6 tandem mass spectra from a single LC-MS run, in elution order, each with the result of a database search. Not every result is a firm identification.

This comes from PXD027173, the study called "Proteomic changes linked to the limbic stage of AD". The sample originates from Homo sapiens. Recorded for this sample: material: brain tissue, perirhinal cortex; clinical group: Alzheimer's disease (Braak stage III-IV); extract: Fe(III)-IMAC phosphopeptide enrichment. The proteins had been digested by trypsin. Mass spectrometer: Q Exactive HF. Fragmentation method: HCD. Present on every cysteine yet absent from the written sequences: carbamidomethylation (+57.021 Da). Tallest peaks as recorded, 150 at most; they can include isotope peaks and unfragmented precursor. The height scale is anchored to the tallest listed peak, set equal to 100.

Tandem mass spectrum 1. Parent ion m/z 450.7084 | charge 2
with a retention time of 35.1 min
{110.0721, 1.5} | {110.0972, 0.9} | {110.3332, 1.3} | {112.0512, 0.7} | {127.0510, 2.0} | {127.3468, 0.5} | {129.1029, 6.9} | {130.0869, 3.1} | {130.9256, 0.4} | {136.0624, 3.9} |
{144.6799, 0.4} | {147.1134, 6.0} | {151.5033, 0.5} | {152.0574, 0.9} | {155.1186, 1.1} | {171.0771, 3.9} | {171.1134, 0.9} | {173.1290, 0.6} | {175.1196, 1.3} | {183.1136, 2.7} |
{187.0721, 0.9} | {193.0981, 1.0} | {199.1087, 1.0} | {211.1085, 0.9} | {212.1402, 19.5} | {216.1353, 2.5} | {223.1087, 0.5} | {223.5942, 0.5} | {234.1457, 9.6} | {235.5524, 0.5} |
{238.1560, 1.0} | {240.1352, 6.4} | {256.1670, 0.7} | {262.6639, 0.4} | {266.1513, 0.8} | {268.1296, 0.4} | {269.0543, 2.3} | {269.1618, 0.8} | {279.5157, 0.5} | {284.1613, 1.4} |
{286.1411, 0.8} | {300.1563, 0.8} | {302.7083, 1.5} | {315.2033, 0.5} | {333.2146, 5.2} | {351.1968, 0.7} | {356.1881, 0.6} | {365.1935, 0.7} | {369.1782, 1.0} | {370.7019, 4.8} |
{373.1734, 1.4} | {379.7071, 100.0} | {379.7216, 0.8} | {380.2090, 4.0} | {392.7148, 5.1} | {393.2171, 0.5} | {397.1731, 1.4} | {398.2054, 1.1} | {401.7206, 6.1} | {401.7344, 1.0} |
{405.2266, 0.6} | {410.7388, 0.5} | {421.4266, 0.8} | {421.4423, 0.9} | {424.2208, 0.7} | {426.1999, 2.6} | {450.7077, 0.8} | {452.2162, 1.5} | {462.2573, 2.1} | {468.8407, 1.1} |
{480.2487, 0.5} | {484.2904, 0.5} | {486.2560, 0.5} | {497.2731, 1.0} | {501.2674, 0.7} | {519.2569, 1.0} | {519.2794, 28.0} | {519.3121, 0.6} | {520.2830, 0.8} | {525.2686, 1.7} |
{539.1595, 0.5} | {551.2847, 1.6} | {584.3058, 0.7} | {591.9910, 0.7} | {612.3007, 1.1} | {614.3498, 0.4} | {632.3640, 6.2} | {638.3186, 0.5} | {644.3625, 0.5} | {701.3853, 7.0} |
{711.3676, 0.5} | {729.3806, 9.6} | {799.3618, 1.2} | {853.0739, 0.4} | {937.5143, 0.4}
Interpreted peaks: 147.11 [y1], 234.15 [y2], 333.21 [y3], 462.26 [y4], 519.28 [y5], 632.36 [y6], 799.36 [y7], 269.05 [b2], 129.10 [y1-H2O], 130.09 [y1-NH3], 216.14 [y2-H2O], 315.20 [y3-H2O], 501.27 [y5-H2O], 614.35 [y6-H2O], 701.39 [y7-H3PO4], 351.20 [y7-H3PO4²⁺], 171.08 [b2-H3PO4], 284.16 [b3-H3PO4], 401.72 [prec-H3PO4²⁺], 450.71 [prec²⁺], 268.13 [GEV-H2O internal], 286.14 [GEV internal], 300.16 [LGE internal], 373.17 [GEVS internal], 520.28 [y5 isotope]
Peptide call: TS[Phospho]LGEVSK
Assignment confidence: 95%
Monoisotopic mass: 899.4001 Da; Explained intensity: 32%; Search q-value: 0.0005; Source protein: Neurabin-1 (PPP1R9A, Q9ULJ8); Location: 839-846; Species: Homo sapiens; Precursor neutral mass: 899.402 Da

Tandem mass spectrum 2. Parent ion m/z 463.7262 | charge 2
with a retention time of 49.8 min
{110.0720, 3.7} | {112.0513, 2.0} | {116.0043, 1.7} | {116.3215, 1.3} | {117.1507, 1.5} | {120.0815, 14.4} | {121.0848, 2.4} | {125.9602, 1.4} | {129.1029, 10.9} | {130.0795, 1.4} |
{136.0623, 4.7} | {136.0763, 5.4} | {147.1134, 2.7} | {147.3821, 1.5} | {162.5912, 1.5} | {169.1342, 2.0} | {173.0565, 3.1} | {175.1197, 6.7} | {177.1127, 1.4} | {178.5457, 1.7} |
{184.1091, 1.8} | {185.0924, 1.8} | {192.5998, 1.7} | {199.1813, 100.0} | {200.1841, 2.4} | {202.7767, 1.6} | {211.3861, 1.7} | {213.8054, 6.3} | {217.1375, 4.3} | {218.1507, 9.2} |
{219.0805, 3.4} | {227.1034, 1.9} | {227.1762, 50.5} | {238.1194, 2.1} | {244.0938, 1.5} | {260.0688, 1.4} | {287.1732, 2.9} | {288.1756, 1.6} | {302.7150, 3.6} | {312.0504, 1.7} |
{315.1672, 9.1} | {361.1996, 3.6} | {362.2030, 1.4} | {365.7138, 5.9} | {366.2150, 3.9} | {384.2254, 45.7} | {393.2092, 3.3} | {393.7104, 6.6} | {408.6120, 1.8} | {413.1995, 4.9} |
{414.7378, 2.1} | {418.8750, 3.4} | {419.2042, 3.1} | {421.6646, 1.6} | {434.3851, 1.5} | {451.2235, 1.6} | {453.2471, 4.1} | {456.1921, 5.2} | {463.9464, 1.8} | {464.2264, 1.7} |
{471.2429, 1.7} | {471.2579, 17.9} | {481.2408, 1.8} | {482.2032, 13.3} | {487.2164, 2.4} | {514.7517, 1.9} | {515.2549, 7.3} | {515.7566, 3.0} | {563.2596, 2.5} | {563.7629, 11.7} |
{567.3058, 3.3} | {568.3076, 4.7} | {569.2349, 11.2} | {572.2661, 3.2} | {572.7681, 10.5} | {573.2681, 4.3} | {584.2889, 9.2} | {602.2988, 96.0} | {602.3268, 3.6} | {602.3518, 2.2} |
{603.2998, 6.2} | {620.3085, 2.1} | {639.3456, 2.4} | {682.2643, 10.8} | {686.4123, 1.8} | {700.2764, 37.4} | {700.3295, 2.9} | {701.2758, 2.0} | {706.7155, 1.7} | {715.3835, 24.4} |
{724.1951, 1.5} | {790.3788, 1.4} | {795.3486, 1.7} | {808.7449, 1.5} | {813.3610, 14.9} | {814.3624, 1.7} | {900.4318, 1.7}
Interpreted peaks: 147.11 [y1], 218.15 [y2], 482.20 [y4], 569.23 [y5], 700.28 [y6], 813.36 [y7], 227.18 [b2], 129.10 [y1-H2O], 287.17 [y3-H3PO4], 384.23 [y4-H3PO4], 471.26 [y5-H3PO4], 602.30 [y6-H3PO4], 682.26 [y6-H2O], 715.38 [y7-H3PO4], 795.35 [y7-H2O], 199.18 [a2], 414.74 [prec-H3PO4²⁺], 185.09 [SP internal], 219.08 [MS internal], 200.18 [a2 isotope], 603.30 [y6-H3PO4 isotope], 701.28 [y6 isotope], 814.36 [y7 isotope]
Peptide call: ILMSPS[Phospho]AK
Assignment confidence: 99%
Monoisotopic mass: 925.4344 Da; Explained intensity: 66%; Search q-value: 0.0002; Source protein: Inositol polyphosphate-5-phosphatase A (INPP5A, Q14642); Location: 351-358; Species: Homo sapiens; Precursor neutral mass: 925.438 Da

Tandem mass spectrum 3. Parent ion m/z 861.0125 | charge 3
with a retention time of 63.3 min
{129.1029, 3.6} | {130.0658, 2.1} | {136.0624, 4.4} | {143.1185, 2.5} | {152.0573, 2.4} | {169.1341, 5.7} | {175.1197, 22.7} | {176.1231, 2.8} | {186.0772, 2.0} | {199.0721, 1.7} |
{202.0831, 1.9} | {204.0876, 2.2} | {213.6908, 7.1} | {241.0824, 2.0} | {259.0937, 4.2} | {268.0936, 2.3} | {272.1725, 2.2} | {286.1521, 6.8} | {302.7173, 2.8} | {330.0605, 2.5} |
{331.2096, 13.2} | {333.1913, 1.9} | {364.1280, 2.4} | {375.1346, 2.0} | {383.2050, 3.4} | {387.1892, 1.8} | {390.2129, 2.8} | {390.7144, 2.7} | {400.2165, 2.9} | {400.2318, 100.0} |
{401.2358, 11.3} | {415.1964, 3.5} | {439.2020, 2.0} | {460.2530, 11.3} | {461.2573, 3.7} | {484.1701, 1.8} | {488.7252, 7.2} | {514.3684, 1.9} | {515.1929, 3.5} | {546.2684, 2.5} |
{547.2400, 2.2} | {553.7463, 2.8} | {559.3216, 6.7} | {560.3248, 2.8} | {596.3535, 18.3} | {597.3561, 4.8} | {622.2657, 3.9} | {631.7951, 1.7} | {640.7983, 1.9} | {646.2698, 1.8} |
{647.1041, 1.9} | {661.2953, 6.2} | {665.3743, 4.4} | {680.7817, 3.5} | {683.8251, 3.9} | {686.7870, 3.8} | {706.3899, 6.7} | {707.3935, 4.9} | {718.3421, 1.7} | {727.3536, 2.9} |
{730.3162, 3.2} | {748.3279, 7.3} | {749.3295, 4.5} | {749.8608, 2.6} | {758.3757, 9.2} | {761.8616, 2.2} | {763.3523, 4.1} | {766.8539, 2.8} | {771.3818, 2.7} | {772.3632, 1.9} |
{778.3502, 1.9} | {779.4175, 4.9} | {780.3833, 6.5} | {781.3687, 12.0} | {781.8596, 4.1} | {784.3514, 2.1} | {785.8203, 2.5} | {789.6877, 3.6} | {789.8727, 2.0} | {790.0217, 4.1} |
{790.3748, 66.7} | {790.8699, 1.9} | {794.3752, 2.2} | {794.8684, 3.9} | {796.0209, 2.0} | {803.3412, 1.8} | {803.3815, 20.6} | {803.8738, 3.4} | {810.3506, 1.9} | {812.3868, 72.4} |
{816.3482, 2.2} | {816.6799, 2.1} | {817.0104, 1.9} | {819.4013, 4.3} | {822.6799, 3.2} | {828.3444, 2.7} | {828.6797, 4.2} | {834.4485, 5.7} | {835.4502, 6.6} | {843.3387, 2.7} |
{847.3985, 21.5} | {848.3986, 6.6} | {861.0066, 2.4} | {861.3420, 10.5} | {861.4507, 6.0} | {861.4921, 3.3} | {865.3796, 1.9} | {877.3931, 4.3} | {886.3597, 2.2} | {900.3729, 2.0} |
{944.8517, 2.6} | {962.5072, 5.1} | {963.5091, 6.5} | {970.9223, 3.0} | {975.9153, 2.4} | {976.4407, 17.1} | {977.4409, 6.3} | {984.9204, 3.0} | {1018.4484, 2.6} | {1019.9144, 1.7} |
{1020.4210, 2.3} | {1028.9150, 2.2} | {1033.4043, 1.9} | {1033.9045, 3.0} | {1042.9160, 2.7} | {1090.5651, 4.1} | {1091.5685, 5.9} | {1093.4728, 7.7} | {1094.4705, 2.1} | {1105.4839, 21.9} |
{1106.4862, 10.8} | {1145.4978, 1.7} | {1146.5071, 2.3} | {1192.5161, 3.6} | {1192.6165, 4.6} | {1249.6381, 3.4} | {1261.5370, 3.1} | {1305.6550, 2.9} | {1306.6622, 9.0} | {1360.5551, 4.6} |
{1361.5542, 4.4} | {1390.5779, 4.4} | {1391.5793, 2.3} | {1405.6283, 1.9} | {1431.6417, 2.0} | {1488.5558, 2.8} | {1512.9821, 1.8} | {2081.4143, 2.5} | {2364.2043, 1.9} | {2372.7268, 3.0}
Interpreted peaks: 175.12 [y1], 400.23 [y3], 596.35 [y5], 763.35 [y6], 877.39 [y7], 439.20 [y7²⁺], 1093.47 [y9], 547.24 [y9²⁺], 286.15 [b2], 383.21 [b3], 546.27 [b4], 661.30 [b5], 748.33 [b6], 847.40 [b7], 976.44 [b8], 488.73 [b8²⁺], 1105.48 [b9], 1192.52 [b10], 1488.56 [b12], 665.37 [y6-H3PO4], 333.19 [y6-H3PO4²⁺], 779.42 [y7-H3PO4], 390.21 [y7-H3PO4²⁺], 646.27 [y11-H3PO4²⁺], 730.32 [b6-H2O], 415.20 [b7-H2O²⁺], 1261.54 [b11-H3PO4], 1390.58 [b12-H3PO4], 819.40 [a7], 861.01 [prec³⁺], 364.13 [S[Phospho]PV internal], 176.12 [y1 isotope], 390.71 [y7-H3PO4²⁺ isotope], 401.24 [y3 isotope], 597.36 [y5 isotope], 749.33 [b6 isotope], 848.40 [b7 isotope], 977.44 [b8 isotope], 1094.47 [y9 isotope], 1106.49 [b9 isotope], 1391.58 [b12-H3PO4 isotope]
Peptide call: REPYDSVEESS[Phospho]ESENS[Phospho]PVPQR
Assignment confidence: 90%
Lower-ranked matches: REPYDSVEES[Phospho]SESENS[Phospho]PVPQR, 5%
The doubt is over which residue is modified.
Monoisotopic mass: 2580.0055 Da; Explained intensity: 40%; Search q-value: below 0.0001; Source protein: Protein piccolo (PCLO, Q9Y6V0); Location: 1507-1527; Species: Homo sapiens; Precursor neutral mass: 2580.016 Da

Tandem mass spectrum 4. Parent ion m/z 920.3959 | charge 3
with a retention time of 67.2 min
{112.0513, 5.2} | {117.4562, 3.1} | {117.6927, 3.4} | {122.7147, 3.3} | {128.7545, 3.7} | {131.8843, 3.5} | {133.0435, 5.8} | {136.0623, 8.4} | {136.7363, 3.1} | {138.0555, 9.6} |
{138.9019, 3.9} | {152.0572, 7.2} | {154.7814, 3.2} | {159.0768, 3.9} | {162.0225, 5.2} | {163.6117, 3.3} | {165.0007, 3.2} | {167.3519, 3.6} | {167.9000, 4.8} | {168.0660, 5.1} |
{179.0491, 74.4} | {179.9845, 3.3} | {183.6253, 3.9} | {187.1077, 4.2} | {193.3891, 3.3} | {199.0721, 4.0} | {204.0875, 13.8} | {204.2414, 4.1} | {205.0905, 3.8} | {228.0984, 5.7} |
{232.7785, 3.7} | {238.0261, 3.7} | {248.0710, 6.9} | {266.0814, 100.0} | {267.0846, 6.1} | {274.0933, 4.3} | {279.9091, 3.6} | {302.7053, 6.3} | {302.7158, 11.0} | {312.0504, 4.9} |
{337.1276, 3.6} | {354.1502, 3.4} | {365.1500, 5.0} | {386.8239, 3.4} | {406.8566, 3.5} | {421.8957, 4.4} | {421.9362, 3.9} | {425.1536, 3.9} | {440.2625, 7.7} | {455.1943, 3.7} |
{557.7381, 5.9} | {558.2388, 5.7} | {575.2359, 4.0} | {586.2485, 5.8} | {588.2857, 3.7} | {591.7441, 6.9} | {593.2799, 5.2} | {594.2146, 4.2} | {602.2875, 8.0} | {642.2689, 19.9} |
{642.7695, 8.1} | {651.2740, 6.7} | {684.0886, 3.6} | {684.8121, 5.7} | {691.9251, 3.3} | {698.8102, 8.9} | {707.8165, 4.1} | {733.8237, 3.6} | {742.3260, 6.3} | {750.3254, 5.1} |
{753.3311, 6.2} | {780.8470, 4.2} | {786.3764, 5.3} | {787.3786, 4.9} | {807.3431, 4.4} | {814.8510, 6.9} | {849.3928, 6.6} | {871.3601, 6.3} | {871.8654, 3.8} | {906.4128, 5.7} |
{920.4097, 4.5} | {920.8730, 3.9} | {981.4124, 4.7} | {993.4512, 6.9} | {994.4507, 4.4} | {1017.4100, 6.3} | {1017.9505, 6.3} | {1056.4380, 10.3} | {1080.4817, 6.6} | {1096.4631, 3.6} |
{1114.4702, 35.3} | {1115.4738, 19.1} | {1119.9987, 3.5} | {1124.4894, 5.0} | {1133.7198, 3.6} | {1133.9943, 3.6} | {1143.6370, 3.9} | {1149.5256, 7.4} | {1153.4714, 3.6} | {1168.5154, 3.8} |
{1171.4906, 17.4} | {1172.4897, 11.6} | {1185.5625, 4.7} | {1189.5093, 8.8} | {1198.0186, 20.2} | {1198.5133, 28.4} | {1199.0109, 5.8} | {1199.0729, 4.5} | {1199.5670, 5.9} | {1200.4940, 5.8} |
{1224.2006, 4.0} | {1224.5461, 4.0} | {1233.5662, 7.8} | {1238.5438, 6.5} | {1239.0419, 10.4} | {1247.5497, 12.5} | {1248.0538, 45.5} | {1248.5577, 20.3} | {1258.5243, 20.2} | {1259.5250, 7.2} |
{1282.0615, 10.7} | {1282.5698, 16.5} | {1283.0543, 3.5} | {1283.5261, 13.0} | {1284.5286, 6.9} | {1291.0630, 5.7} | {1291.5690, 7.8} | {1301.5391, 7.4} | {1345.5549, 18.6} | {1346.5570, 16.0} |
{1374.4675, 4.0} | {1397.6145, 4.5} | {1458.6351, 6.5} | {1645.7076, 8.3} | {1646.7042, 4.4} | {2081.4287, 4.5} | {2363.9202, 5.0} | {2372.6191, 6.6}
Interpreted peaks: 179.05 [y1], 266.08 [y2], 365.15 [y3], 1017.41 [y9], 1114.47 [y10], 557.74 [y10²⁺], 1171.49 [y11], 586.25 [y11²⁺], 1258.52 [y12], 1345.55 [y13], 1458.64 [y14], 425.15 [b3], 753.33 [b6], 1056.44 [b9], 1200.49 [b11], 1301.54 [b12], 651.27 [b12²⁺], 707.82 [b13²⁺], 1645.71 [b16], 1198.02 [b23²⁺], 1247.55 [b24²⁺], 1291.06 [b25²⁺], 248.07 [y2-H2O], 1096.46 [y10-H2O], 1153.47 [y11-H2O], 440.26 [b4-H3PO4], 455.19 [b8-H2O²⁺], 591.74 [b11-H2O²⁺], 1283.53 [b12-H2O], 602.29 [b12-H3PO4²⁺], 642.27 [b12-H2O²⁺], 698.81 [b13-H2O²⁺], 742.33 [b14-H2O²⁺], 814.85 [b16-NH3²⁺], 1124.49 [b22-H2O²⁺], 1189.51 [b23-NH3²⁺], 1238.54 [b24-H2O²⁺], 1282.06 [b25-H2O²⁺], 1172.49 [a11], 159.08 [GT internal], 187.11 [VS internal], 133.04 [imm. C(cam)], 267.08 [y2 isotope], 558.24 [y10²⁺ isotope], 642.77 [b12-H2O²⁺ isotope], 1115.47 [y10 isotope], 1198.51 [b23²⁺ isotope], 1199.01 [b23²⁺ 2nd isotope], 1239.04 [b24-H2O²⁺ isotope], 1259.53 [y12 isotope], 1282.57 [b25-H2O²⁺ isotope], 1284.53 [b12-H2O isotope], 1291.57 [b25²⁺ isotope], 1346.56 [y13 isotope], 1646.70 [b16 isotope]
Peptide call: S[Phospho]RTLSQSSESGTLSSGPPGHTMEVSC
Assignment confidence: 55%
Lower-ranked matches: SRT[Phospho]LSQSSESGTLSSGPPGHTMEVSC, 35%; SRTLS[Phospho]QSSESGTLSSGPPGHTMEVSC, 10%
The doubt is over which residue is modified.
Source protein: Protein NDRG2 (NDRG2, Q9UN36); Location: 346-371; Species: Homo sapiens; Precursor neutral mass: 2758.166 Da

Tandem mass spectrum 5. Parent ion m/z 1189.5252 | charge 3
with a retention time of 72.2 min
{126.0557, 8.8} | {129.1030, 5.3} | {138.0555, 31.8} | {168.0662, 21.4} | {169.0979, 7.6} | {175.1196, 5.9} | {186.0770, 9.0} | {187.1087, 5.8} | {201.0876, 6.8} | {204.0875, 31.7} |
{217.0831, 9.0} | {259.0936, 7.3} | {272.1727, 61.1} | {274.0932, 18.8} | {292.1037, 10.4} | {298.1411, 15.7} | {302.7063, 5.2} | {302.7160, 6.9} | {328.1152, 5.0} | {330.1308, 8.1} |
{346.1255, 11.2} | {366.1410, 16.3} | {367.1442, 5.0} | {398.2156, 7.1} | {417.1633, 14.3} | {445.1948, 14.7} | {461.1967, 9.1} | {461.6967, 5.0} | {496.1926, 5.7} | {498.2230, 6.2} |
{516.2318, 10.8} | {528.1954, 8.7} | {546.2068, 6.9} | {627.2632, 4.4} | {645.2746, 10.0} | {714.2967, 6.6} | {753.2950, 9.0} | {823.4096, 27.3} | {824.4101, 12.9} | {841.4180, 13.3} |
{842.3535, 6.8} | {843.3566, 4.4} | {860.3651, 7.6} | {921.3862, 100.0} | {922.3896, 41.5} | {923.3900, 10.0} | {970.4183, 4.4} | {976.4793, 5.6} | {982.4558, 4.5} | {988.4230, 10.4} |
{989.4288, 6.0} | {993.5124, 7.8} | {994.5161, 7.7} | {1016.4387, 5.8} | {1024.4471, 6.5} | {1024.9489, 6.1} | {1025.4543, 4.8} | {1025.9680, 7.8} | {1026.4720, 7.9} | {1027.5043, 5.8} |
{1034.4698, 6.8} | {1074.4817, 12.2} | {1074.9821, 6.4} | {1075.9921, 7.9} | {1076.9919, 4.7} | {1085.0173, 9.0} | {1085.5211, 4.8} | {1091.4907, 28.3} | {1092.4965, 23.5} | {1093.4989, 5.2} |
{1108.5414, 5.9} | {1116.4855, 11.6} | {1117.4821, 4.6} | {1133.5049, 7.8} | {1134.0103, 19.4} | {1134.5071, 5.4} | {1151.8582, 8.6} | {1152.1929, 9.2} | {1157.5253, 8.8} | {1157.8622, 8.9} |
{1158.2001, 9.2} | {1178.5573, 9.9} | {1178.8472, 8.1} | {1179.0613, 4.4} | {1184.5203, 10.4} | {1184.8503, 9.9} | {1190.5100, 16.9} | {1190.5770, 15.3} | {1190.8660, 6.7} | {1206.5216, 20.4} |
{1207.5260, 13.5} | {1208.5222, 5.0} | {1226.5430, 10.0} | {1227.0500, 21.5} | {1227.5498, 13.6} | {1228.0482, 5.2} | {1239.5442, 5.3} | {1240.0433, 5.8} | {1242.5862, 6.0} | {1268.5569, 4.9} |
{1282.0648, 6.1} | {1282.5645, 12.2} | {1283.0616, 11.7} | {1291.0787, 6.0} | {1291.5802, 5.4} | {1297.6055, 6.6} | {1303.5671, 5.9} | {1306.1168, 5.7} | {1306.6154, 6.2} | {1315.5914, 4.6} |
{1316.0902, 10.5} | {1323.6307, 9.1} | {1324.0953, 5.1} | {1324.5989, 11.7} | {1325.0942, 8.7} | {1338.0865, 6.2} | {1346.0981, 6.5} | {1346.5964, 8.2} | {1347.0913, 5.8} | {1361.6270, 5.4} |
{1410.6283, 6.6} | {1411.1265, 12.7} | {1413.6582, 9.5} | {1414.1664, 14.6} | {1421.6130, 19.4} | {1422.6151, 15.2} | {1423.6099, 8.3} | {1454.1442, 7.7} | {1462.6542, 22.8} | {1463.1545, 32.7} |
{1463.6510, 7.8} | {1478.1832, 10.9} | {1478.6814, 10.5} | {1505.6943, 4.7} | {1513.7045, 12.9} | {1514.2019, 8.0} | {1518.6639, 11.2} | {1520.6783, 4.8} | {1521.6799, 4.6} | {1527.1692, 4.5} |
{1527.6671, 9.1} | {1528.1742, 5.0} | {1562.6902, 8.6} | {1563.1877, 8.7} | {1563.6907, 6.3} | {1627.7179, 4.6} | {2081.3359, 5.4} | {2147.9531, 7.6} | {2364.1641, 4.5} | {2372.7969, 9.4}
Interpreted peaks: 175.12 [y1], 272.17 [y2], 496.19 [y4], 753.30 [y6], 921.39 [y8], 461.20 [y8²⁺], 1034.47 [y9], 1091.49 [y10], 187.11 [b2], 445.19 [b4], 516.23 [b5], 645.27 [b6], 860.37 [b8], 988.42 [b9], 1116.49 [b10], 1024.45 [b18²⁺], 398.22 [y4-H3PO4], 823.41 [y8-H3PO4], 993.51 [y10-H3PO4], 1315.59 [y12-H2O], 169.10 [b2-H2O], 298.14 [b3-H2O], 498.22 [b5-H2O], 627.26 [b6-H2O], 714.30 [b7-H2O], 842.35 [b8-H2O], 970.42 [b9-H2O], 328.12 [SEE-H2O internal], 330.13 [EEA internal], 346.13 [SEE internal], 417.16 [SEEA internal], 461.70 [y8²⁺ isotope], 824.41 [y8-H3PO4 isotope], 843.36 [b8-H2O isotope], 922.39 [y8 isotope], 923.39 [y8 2nd isotope], 989.43 [b9 isotope], 994.52 [y10-H3PO4 isotope], 1024.95 [b18²⁺ isotope], 1025.45 [b18²⁺ 2nd isotope], 1092.50 [y10 isotope], 1093.50 [y10 2nd isotope], 1117.48 [b10 isotope]
Peptide call: VSEEAESQQQWDTSKGEQVSQNGLPAEQGS[Phospho]PR
Assignment confidence: 99%
Monoisotopic mass: 3565.5594 Da; Explained intensity: 36%; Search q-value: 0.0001; Source protein: Spectrin beta chain, non-erythrocytic 1 (SPTBN1, Q01082); Location: 2109-2140; Species: Homo sapiens; Precursor neutral mass: 3565.554 Da

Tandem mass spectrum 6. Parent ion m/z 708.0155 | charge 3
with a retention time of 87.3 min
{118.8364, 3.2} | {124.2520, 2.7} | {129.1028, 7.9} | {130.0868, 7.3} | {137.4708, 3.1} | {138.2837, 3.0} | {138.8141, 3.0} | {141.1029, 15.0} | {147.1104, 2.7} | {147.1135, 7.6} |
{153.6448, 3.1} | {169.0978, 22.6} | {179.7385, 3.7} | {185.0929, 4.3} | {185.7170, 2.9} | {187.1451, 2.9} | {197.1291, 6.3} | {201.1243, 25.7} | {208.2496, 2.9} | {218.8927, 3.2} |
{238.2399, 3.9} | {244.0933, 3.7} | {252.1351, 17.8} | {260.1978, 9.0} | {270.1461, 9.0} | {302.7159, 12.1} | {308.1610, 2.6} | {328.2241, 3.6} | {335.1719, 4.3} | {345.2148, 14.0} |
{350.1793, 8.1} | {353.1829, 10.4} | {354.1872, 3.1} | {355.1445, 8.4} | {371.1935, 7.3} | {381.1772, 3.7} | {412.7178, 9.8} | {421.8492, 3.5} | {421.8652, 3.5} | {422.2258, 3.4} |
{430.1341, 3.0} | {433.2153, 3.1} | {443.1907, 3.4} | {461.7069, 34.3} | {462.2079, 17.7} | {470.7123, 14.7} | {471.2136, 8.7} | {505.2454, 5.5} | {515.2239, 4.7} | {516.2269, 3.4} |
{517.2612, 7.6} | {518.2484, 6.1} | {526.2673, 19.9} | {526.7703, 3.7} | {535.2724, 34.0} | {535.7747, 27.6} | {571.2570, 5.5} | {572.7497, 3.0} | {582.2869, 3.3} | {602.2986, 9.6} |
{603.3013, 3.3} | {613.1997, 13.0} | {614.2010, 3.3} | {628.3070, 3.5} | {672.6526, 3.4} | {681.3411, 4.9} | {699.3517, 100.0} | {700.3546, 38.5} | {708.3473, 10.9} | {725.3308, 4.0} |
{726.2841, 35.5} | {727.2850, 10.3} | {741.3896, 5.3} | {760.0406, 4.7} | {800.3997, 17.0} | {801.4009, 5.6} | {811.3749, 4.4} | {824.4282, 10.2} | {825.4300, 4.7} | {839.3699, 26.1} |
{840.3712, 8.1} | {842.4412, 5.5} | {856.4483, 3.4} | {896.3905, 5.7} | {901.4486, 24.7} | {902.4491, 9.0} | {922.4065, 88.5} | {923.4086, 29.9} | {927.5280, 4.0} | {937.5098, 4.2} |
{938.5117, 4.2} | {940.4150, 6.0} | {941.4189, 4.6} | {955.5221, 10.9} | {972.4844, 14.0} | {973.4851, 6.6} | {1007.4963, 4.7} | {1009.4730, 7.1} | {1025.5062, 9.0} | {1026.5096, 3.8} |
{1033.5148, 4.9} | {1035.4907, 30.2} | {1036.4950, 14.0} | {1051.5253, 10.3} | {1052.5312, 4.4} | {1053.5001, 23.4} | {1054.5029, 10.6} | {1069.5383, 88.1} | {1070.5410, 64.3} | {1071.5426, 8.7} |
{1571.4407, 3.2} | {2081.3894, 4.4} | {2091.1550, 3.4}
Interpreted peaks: 147.11 [y1], 345.21 [y3], 505.25 [y4], 602.30 [y5], 699.35 [y6], 350.18 [y6²⁺], 800.40 [y7], 901.45 [y8], 972.48 [y9], 1069.54 [y10], 535.27 [y10²⁺], 856.45 [y16²⁺], 613.20 [b5], 726.28 [b6], 839.37 [b7], 940.42 [b8], 470.71 [b8²⁺], 1053.50 [b9], 129.10 [y1-H2O], 130.09 [y1-NH3], 681.34 [y6-H2O], 1051.53 [y10-H2O], 526.27 [y10-H2O²⁺], 515.22 [b5-H3PO4], 628.31 [b6-H3PO4], 741.39 [b7-H3PO4], 842.44 [b8-H3PO4], 922.41 [b8-H2O], 461.71 [b8-H2O²⁺], 955.52 [b9-H3PO4], 1035.49 [b9-H2O], 518.25 [b9-H2O²⁺], 811.37 [a7], 1025.51 [a9], 141.10 [PA-CO internal], 169.10 [PA internal], 252.14 [PAT-H2O internal], 270.15 [PAT internal], 328.22 [LIT internal], 355.14 [PPC internal], 371.19 [PATT internal], 462.21 [b8-H2O²⁺ isotope], 471.21 [b8²⁺ isotope], 516.23 [b5-H3PO4 isotope], 526.77 [y10-H2O²⁺ isotope], 535.77 [y10²⁺ isotope], 603.30 [y5 isotope], 614.20 [b5 isotope], 700.35 [y6 isotope], 727.29 [b6 isotope], 801.40 [y7 isotope], 840.37 [b7 isotope], 902.45 [y8 isotope], 923.41 [b8-H2O isotope], 941.42 [b8 isotope], 973.49 [y9 isotope], 1026.51 [a9 isotope], 1036.50 [b9-H2O isotope], 1052.53 [y10-H2O isotope], 1054.50 [b9 isotope], 1070.54 [y10 isotope], 1071.54 [y10 2nd isotope]
Peptide call: RSS[Phospho]SDLITLPATTPPCPTK
Assignment confidence: 40%
Lower-ranked matches: RS[Phospho]SSDLITLPATTPPCPTK, 35%; RSSS[Phospho]DLITLPATTPPCPTK, 25%
The doubt is over which residue is modified.
Source protein: SH3 and PX domain-containing protein 2A (SH3PXD2A, Q5TCZ1); Location: 817-835; Species: Homo sapiens; Precursor neutral mass: 2121.025 Da